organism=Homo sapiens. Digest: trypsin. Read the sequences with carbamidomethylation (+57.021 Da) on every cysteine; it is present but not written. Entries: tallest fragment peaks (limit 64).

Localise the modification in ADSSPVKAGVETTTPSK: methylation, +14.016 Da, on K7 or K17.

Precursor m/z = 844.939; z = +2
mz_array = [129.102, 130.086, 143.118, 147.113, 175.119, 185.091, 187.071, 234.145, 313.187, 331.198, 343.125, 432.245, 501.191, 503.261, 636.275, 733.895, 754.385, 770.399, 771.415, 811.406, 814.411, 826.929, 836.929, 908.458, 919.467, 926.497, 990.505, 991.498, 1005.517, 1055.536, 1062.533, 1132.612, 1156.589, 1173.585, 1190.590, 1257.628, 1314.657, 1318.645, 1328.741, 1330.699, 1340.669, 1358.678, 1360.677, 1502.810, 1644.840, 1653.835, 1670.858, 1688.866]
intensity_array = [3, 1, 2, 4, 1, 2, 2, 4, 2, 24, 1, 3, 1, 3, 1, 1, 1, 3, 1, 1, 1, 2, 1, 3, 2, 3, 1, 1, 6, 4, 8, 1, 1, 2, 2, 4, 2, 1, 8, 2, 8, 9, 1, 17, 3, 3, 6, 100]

The location is K7: ADSSPVK[Methyl]AGVETTTPSK. The evidence from y2+ at 234.145, y3+ at 331.198 and b14+ at 1358.678 fits K7 and not K17.

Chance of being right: 0.90
Ions assigned: 129.10 is y1-H2O+, 130.09 is y1-NH3+, 147.11 is y1+, 187.07 is b2+, 234.15 is y2+, 313.19 is y3-H2O+, 331.20 is y3+, 343.13 is b4-H2O+, 432.25 is y4+, 770.40 is b8+, 919.47 is y9+, 926.50 is b10+, 990.51 is y10+, 1055.54 is b11+, 1132.61 is y11+, 1156.59 is b12+, 1257.63 is b13+, 1328.74 is y13+, 1340.67 is b14-H2O+, 1358.68 is b14+, 1502.81 is y15+, 1688.87 is precursor+